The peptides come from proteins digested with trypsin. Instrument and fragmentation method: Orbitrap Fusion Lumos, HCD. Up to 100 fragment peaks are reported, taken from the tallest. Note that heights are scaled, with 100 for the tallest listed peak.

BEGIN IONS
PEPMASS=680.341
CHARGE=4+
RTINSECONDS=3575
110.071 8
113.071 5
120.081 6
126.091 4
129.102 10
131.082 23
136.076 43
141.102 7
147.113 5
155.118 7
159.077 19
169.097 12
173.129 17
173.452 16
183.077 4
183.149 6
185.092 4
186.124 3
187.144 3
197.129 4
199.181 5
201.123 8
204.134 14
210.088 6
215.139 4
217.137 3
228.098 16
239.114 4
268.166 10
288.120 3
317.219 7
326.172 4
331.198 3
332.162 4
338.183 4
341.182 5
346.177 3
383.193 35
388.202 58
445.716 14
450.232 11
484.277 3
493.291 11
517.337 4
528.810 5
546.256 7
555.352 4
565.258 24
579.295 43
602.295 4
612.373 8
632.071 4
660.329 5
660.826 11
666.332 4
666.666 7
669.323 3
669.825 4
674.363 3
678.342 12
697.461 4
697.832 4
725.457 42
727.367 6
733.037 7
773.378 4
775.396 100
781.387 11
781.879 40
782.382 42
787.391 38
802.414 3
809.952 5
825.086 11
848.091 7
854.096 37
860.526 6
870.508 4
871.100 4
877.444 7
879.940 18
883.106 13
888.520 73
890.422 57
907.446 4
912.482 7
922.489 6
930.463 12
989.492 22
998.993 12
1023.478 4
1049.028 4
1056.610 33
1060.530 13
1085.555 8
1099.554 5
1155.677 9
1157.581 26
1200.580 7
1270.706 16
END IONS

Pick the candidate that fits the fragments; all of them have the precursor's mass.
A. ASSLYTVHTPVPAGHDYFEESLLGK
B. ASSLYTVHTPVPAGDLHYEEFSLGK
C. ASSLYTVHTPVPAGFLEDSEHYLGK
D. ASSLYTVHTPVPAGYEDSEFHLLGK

Candidate A: ASSLYTVHTPVPAGHDYFEESLLGK. Ion types: b and y; matched: 20 for A, 16 for B, 16 for C and 16 for D.

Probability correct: 0.99
Peak assignments:
110.071 → imm. H
120.081 → imm. F
129.102 → y1-H2O
131.082 → a2
136.076 → imm. Y
147.113 → y1
159.077 → b2
186.124 → y2-H2O
204.134 → y2
228.098 → b3-H2O
268.166 → internal VPA
317.219 → y3
338.183 → internal TVH
341.182 → b4-H2O
517.337 → y5
666.332 → y18^3
666.666 → y18^3 M+1
669.323 → y11^2
669.825 → y11^2 M+1
697.832 → y12^2
733.037 → y20^3
781.879 → y14^2
782.382 → y14^2 M+1
787.391 → y21^3
825.086 → y22^3
854.096 → y23^3
879.940 → y16^2
883.106 → y24^3
922.489 → y8
930.463 → y17^2
998.993 → y18^2
1085.555 → y9
1200.580 → y10